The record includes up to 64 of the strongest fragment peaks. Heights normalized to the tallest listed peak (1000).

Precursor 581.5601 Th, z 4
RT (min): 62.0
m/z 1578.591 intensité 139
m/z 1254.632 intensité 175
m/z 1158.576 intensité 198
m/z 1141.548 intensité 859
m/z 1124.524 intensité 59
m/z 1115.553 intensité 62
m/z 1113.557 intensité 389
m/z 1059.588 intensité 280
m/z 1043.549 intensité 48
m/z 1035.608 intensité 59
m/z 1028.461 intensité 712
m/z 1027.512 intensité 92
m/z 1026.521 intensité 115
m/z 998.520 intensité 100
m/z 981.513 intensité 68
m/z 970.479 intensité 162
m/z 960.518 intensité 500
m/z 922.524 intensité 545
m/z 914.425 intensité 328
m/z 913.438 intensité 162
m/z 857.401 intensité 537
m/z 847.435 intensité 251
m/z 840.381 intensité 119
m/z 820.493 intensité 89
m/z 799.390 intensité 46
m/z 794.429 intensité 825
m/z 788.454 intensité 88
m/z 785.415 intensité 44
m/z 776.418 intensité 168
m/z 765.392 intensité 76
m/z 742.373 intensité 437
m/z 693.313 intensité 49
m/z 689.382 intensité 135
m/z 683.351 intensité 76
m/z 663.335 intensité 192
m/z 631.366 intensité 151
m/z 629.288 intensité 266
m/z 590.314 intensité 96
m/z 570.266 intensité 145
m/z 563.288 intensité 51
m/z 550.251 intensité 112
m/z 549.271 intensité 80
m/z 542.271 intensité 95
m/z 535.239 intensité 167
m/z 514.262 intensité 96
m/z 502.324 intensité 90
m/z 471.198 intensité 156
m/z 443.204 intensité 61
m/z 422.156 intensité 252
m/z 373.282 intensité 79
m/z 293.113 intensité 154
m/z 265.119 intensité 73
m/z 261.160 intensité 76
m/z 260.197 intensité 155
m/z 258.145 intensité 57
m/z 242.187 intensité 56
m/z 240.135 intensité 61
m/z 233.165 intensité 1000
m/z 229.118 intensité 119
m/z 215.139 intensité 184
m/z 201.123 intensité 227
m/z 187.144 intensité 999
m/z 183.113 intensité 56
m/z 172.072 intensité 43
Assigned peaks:
260.197	y2 +IK
373.282	y3 +L
187.144	y3^2+
502.324	y4 +E
631.366	y5 +E
794.429	y6 +Y
922.524	y7 +K
1035.608	y8 +I
261.160	b2 +FI
242.187	y2-H2O
776.418	y6-H2O
233.165	a2
422.156	int. YEE
514.262	int. DLRE
535.239	int. YEEL
550.251	int. KYEE
Best hit: FIDLREDLDGNIKYEELIK
Confidence: 90%
Mods: none; Calculated monoisotopic mass: 2322.2107 Da; Error: +0.2 ppm; Explained intensity: 36%; Order not shown by the fragments: F1-I2, D3-N11, I18-K19
Probable second peptide in the scan: GHQMPAAFLVVASGLDK/3 at m/z 580.97, with y6 590.314, y7 689.382, b7 693.313, y8 788.454, b8 840.381

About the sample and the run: Species of origin: Schistosoma mansoni. Conditions of this sample: material: esophageal fragment; time: adult, 45 days after mouse infection. Proteins were proteolysed with trypsin.